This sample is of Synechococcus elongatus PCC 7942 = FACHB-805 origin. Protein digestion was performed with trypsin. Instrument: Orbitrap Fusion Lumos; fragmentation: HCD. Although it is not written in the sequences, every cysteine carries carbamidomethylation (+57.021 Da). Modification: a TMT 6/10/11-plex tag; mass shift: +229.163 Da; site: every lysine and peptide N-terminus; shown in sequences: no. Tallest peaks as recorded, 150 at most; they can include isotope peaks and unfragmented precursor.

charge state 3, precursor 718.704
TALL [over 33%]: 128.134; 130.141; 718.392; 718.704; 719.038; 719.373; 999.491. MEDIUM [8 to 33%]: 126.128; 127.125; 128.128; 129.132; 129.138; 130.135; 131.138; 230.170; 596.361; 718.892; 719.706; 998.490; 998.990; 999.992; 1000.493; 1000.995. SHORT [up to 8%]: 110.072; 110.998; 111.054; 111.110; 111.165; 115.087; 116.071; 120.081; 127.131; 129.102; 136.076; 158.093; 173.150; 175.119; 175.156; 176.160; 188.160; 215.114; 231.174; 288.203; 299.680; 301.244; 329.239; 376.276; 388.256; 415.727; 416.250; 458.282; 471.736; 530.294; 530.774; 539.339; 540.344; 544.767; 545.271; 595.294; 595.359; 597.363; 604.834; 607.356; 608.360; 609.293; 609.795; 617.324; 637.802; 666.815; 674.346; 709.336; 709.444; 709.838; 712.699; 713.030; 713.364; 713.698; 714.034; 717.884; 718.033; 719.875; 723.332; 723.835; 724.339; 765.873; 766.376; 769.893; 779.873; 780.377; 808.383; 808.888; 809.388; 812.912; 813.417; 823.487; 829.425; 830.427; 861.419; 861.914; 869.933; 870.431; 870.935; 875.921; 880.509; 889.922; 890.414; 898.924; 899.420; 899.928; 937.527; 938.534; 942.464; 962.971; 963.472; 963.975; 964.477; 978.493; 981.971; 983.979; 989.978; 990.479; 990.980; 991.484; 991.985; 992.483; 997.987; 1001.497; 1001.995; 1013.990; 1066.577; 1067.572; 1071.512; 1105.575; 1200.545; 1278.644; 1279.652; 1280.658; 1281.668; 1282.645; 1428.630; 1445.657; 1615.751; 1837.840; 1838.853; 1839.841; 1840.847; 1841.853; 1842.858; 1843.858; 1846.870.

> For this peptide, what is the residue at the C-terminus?
Lysine, K.

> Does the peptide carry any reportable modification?
No modification to report.

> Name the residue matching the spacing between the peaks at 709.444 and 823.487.
The spacing of 114.043 matches asparagine (N), whose residue mass is 114.043.

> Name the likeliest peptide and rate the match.
1) WNSGREEEGGNLGYK	firm

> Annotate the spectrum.
126.128 -> tag reporter, 127.125 -> tag reporter, 127.131 -> tag reporter, 128.128 -> tag reporter, 128.134 -> tag reporter, 129.132 -> tag reporter, 129.138 -> tag reporter, 130.135 -> tag reporter, 130.141 -> tag reporter, 131.138 -> tag reporter, 136.076 -> Imm-Y, 230.170 -> whole tag, 231.174 -> whole tag 13C, 376.276 -> y1, 388.256 -> a1, 415.727 -> b5++, 416.250 -> b1, 471.736 -> b6-NH3++, 530.294 -> b2, 539.339 -> y2, 540.344 -> y2 13C, 544.767 -> b7++, 545.271 -> b7++ 13C, 596.361 -> y3, 597.363 -> y3 13C, 609.293 -> b8++, 609.795 -> b8++ 13C, 617.324 -> b3, 637.802 -> b9++, 674.346 -> b4, 709.444 -> y4, 712.699 -> p-H2O+++, 713.030 -> p-NH3+++, 713.364 -> p-NH3+++ 13C, 713.698 -> p-NH3+++ 13C2, 714.034 -> p-NH3+++ 13C3, 718.704 -> p+++, 719.038 -> p+++ 13C, 719.373 -> p+++ 13C2, 719.706 -> p+++ 13C3, 723.332 -> b11++, 723.835 -> b11++ 13C, 724.339 -> b11++ 13C2, 779.873 -> b12++, 780.377 -> b12++ 13C, 808.383 -> b13++, 808.888 -> b13++ 13C, 809.388 -> b13++ 13C2, 812.912 -> y13++, 813.417 -> b5-NH3, 823.487 -> y5, 861.419 -> y14-NH3++, 861.914 -> y14-NH3++ 13C, 869.933 -> y14++, 870.431 -> y14++ 13C, 870.935 -> y14++ 13C2, 880.509 -> y6, 889.922 -> b14++, 890.414 -> b14++ 13C, 937.527 -> y7, 938.534 -> y7 13C, 942.464 -> b6-NH3, 1066.577 -> y8, 1067.572 -> y8 13C, 1071.512 -> b7-NH3, 1200.545 -> b8-NH3, 1428.630 -> b11-NH3, 1445.657 -> b11, 1615.751 -> b13

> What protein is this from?
Glutamine synthetase (Synpcc7942_2156, Q31L83), residues 161 to 175 (other genes whose proteins hold it: 2).

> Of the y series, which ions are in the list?
y1, y2, y3, y4, y5, y6, y7, y8, y13 and y14.

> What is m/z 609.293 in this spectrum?
It is b8++ at m/z 609.293: the first 8 residues (WNSGREEE), charge 2+.